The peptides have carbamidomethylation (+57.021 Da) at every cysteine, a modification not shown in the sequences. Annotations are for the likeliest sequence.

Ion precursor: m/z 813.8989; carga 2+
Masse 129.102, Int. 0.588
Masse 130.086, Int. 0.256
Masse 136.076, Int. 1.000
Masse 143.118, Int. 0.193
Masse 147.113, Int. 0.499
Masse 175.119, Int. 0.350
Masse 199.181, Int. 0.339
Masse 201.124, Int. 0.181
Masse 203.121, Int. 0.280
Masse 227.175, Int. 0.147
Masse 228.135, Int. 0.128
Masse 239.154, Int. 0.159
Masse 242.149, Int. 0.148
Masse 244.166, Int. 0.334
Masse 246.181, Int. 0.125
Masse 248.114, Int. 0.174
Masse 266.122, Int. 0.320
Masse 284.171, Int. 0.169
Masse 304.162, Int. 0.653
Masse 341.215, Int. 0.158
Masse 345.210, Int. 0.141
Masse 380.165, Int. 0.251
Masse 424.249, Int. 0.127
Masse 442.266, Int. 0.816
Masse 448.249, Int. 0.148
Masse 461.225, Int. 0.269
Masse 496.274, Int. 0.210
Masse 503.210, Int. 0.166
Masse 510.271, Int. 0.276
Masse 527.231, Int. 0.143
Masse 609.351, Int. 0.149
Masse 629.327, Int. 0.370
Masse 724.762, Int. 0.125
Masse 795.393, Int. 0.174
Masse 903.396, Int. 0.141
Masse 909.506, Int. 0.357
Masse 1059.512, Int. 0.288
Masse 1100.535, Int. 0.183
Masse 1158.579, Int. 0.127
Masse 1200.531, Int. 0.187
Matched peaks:
ion	m/z
y1	147.113
y2	246.181
y4	496.274
y5	609.351
y9	1100.535
b3	266.122
b4	380.165
b5	527.231
b8	903.396
y1-H2O	129.102
y1-NH3	130.086
b3-H2O	248.114
b11-H2O	1200.531
Imm-Y	136.076
Candidate: AGHNFYNVDLSYVK
Confidence: firm
Runners-up: none in contention
PTMs: none
Monoisotopic mass: 1625.7838 Da
Precursor error: -0.3 ppm
Explained intensity: 39%
Cleavages seen: 8 of 13
Precursor neutral mass: 1625.783 Da
Order not shown by the fragments: A1-H3, Y6-V8, S11-Y12

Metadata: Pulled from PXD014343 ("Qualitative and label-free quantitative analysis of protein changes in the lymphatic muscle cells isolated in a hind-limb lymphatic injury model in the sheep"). In terms of species, the sample is from Ovis aries. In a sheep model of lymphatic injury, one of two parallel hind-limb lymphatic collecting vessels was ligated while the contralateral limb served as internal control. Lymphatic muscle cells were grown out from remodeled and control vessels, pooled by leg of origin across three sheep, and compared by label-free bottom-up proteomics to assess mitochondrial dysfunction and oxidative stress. Sample conditions: material: primary lymphatic muscle cells (cultured); medium: DMEM high glucose with 10% fetal bovine serum; pooling: cells pooled from three sheep by leg of origin. Proteolysis: trypsin. What were the spectra measured on? Q Exactive.